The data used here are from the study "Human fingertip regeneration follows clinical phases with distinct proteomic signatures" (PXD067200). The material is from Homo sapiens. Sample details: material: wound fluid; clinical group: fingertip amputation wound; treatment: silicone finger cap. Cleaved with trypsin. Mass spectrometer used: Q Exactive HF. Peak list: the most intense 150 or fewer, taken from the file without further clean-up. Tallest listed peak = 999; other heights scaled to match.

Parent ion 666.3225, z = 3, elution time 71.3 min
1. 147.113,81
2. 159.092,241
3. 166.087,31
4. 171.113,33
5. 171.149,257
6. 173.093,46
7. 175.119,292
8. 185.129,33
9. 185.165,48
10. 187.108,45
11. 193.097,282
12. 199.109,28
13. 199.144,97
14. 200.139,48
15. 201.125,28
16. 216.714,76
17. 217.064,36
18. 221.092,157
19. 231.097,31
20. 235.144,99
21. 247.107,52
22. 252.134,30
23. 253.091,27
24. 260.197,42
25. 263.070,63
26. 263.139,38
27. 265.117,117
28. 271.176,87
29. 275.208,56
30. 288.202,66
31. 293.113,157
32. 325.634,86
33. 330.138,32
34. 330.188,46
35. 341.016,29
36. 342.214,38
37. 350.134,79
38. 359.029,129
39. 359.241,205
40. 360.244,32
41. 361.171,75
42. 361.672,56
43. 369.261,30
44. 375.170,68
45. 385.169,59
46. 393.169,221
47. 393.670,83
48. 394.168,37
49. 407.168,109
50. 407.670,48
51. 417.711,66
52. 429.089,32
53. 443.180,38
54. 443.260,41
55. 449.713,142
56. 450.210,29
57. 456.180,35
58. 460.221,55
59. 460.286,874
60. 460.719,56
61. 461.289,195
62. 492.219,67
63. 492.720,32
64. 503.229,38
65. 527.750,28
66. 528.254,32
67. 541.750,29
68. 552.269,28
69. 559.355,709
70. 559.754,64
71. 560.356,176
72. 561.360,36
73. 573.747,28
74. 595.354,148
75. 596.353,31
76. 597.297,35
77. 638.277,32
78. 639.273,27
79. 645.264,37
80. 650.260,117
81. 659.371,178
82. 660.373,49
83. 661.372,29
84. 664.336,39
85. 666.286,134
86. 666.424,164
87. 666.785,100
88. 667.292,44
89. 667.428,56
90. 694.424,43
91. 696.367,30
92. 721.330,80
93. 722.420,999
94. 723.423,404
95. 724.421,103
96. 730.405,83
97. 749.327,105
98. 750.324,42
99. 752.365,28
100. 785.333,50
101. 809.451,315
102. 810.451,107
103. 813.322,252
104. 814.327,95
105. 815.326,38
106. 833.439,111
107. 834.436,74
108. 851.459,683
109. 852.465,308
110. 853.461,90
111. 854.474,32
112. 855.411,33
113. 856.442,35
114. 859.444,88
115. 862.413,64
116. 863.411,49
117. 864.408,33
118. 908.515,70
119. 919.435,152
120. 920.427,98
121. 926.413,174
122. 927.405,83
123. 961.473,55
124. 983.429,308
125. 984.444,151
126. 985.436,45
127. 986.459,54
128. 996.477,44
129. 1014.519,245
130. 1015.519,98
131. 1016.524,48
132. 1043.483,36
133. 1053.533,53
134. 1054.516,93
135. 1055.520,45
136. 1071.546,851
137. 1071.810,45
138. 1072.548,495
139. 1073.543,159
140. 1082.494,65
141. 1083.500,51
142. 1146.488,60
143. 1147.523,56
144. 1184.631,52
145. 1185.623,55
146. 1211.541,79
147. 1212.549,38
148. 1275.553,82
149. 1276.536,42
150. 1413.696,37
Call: MDAK[+57.0215]M[+15.9949]YLGYEYVTAIR
Match probability: 40%
Other candidates: MD[+57.0215]AKM[+15.9949]YLGYEYVTAIR - 15%; M[+57.0215]DAKM[+15.9949]YLGYEYVTAIR - 10%; [+57.0215]-MDAKM[+15.9949]YLGYEYVTAIR - 5%; anything else - 30%
Observed mass: 1995.946 Da
Fragment ions (top candidate):
171.113 int. LG
173.093 int. TA
175.119 y1
185.129 int. AI
193.097 int. GY-CO
201.125 int. VT
221.092 int. GY
235.144 int. YV-CO
263.139 int. YV
265.117 int. YE-CO
271.176 y2-NH3
288.202 y2
293.113 int. YE
325.634 b5^2+
342.214 y3-NH3
350.134 int. GYE
359.241 y3
360.244 y3 M+1
407.168 b6^2+
407.670 b6^2+ M+1
443.260 y4-NH3
460.286 y4
461.289 y4 M+1
492.219 b8^2+
492.720 b8^2+ M+1
503.229 b4
559.355 y5
560.356 y5 M+1
561.360 y5 M+2
573.747 b9^2+
638.277 b10^2+
650.260 b5
722.420 y6
723.423 y6 M+1
724.421 y6 M+2
749.327 b6-CH4SO
785.333 a6
813.322 b6
814.327 b6 M+1
815.326 b6 M+2
833.439 y7-H2O
834.436 y7-H2O M+1
851.459 y7
852.465 y7 M+1
853.461 y7 M+2
862.413 b7-CH4SO
863.411 b7-CH4SO M+1
864.408 b7-CH4SO M+2
919.435 b8-CH4SO
926.413 b7
983.429 b8
1014.519 y8
1015.519 y8 M+1
1016.524 y8 M+2
1053.533 y9-H2O
1054.516 y9-NH3
1055.520 y9-NH3 M+1
1071.546 y9
1072.548 y9 M+1
1073.543 y9 M+2
1082.494 b9-CH4SO
1083.500 b9-CH4SO M+1
1146.488 b9
1184.631 y10
1211.541 b10-CH4SO
1212.549 b10-CH4SO M+1
1275.553 b10